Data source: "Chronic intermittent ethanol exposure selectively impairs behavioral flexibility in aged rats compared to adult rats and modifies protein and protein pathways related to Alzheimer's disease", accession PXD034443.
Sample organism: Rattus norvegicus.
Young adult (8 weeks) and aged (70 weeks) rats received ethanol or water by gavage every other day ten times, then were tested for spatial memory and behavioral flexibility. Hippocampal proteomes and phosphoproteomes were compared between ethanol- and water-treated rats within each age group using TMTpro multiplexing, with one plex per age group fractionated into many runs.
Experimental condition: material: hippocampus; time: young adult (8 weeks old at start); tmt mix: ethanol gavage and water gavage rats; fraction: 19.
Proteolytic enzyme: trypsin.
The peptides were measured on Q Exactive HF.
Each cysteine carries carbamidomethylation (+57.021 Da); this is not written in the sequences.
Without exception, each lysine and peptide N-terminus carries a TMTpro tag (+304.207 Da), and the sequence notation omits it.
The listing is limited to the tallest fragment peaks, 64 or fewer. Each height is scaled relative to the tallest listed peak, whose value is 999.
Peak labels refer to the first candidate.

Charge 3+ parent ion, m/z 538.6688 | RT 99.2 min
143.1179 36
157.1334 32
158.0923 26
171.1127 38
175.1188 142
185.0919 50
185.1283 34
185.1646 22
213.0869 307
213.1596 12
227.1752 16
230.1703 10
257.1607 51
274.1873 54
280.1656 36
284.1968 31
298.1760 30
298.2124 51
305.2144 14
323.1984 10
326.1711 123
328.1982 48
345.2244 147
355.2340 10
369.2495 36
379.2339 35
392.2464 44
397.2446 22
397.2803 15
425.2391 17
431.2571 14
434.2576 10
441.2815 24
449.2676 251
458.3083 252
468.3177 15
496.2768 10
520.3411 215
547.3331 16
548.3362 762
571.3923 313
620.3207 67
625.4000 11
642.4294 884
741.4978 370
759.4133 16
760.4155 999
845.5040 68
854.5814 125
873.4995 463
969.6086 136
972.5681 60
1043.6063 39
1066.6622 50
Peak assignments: y1 = 175.1188, y2 = 274.1873, y3 = 345.2244, y4 = 458.3083, y5 = 571.3923, y6 = 642.4294, y7 = 741.4978, y8 = 854.5814, y9 = 969.6086, y10 = 1066.6622, b1 = 392.2464, b2 = 449.2676, b3 = 548.3362, b5 = 760.4155, b6 = 873.4995, b7 = 972.5681, b8 = 1043.6063, y1-NH3 = 158.0923, y2-NH3 = 257.1607, y3-NH3 = 328.1982, y4-NH3 = 441.2815, y6-NH3 = 625.4000, b2-H2O = 431.2571, a3 = 520.3411, a6 = 845.5040, int. VA-CO = 143.1179, int. AL-CO = 157.1334, int. VA = 171.1127, int. PD-CO = 185.0919, int. AL = 185.1283, int. LV-CO = 185.1646, int. PD = 213.0869, int. LV = 213.1596, int. LL = 227.1752, int. LVA = 284.1968, int. ALL = 298.2124, int. PDL = 326.1711, int. ALLA = 369.2495, int. LVAL = 397.2803, int. VPDL = 425.2391, int. PDLVA = 496.2768, intact tag = 305.2144
Best candidate: SGVPDLVALLAVR (99%)
Mods: only the fixed ones
Precursor error: +0.5 ppm
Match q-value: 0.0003
From protein: PNMA family member 8B (Pnma8b, D3ZQN3)
Organism: Rattus norvegicus
Measured neutral mass: 1612.985 Da
Order taken from the database: none